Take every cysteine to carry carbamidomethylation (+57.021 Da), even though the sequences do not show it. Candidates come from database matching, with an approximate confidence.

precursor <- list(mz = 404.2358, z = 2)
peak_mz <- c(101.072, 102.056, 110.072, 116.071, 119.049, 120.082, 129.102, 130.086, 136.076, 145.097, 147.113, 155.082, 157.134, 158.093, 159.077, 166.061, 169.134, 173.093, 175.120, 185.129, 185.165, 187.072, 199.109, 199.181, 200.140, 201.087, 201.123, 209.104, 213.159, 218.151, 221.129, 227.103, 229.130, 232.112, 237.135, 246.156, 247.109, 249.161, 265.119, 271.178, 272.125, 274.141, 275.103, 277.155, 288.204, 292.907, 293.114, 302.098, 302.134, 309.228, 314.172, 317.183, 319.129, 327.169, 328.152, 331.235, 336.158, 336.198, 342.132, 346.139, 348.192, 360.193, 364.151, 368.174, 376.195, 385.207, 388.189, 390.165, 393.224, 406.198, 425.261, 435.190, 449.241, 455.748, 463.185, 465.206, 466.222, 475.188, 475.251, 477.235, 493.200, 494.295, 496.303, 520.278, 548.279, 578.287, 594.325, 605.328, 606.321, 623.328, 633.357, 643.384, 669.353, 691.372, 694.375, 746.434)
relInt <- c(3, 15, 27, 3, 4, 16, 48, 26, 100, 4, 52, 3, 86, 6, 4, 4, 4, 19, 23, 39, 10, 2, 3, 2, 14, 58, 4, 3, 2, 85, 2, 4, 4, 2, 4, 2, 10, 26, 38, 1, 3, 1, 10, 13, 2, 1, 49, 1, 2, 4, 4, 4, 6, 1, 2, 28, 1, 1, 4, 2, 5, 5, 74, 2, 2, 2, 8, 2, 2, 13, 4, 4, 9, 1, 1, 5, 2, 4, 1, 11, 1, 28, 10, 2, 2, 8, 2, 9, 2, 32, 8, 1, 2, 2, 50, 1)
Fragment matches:
147.113 → y1 +K
218.151 → y2 +A
331.235 → y3 +I
494.295 → y4 +Y
694.375 → y6 +AE
185.129 → b2 +LA
314.172 → b3 +E
477.235 → b4 +Y
129.102 → y1-H2O
130.086 → y1-NH3
200.140 → y2-H2O
201.123 → y2-NH3
605.328 → y5-H2O
157.134 → a2
449.241 → a4
201.087 → internal AE
249.161 → internal YI-CO
265.119 → internal EY-CO
275.103 → internal EY-H2O
277.155 → internal YI
293.114 → internal EY
346.139 → internal AEY-H2O
348.192 → internal YIA
364.151 → internal AEY
388.189 → internal EYI-H2O
406.198 → internal EYI
102.056 → Imm-E
136.076 → Imm-Y
Match: LAEYIAK, 99%
PTMs: none
Elemental formula: C38H62N8O11
Theoretical neutral mass: 806.4538 Da
Error: +4.0 ppm
Backbone bonds with an ion: 6 of 6
Source protein: Ribose-5-phosphate isomerase A (rpiA, A0AA87TEU0)
Position in protein: 49-55
Likely also present: TATPEDADAIHAHIR [z=4] - b2 173.093, y1 175.120, b3 274.141, y2 288.204, y3 425.261, y4 496.303, y5 633.357

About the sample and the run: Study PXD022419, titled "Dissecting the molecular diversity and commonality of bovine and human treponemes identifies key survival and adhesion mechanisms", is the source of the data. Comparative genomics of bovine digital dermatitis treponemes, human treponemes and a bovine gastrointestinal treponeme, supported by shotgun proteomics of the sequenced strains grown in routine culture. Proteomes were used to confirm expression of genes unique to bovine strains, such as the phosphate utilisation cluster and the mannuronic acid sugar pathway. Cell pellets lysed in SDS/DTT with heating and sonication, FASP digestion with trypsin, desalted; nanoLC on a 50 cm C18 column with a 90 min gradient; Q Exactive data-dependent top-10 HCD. Experimental condition: material: cell pellet. Cleavage enzyme: trypsin. Spectra were acquired on Q Exactive.